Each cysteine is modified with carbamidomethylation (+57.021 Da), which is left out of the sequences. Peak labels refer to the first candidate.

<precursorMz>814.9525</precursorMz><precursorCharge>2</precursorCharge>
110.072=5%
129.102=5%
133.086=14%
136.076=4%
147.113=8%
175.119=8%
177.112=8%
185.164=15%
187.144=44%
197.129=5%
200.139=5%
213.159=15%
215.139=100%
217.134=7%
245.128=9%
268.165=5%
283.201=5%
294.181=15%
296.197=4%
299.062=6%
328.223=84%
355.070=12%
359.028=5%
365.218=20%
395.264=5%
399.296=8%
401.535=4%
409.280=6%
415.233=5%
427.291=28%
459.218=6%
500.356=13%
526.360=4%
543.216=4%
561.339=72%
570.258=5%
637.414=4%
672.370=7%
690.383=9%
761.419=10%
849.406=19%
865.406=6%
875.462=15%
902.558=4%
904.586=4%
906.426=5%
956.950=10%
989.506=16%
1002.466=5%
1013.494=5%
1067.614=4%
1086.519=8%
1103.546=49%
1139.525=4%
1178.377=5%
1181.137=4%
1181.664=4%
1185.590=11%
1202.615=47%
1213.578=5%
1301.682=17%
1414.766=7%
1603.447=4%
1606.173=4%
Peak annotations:
147.11: y1
294.18: y2
365.22: y3
561.34: y5
690.38: y6
761.42: y7
875.46: y8
989.51: y9
1103.55: y10
1202.62: y11
1301.68: y12
1414.77: y13
215.14: b2
328.22: b3
427.29: b4
526.36: b5
129.10: y1-H2O
672.37: y6-H2O
1086.52: y10-NH3
1185.59: y11-NH3
197.13: b2-H2O
409.28: b4-H2O
187.14: a2
399.30: a4
185.16: int(LV-CO)
213.16: int(LV)
268.17: int(PVA)
415.23: int(PVAF)
Possible identities:
1) TLLVVNNNAEPVAFK, very strong
Mods: none | Formula: C74H121N19O22 | Calculated monoisotopic mass: 1627.8934 Da | Error: -1.8 ppm | Intensity explained: 74% | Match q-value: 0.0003 | Protein match: Related to scs2-required for inositol metabolism (A0A0F7SRI1) | Residues the ladder does not order: T1-L2, P11-V12

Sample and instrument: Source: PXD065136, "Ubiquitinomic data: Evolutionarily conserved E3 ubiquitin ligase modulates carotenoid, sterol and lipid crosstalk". Derived from Phaffia rhodozyma. Conditions of this sample: strain: CBS 6938; material: cells; time: 12 h culture; extract: K-ε-GG ubiquitin remnant peptide enrichment. Digestion was done with trypsin. The instrument in this experiment was Q Exactive HF-X; ions were fragmented by HCD.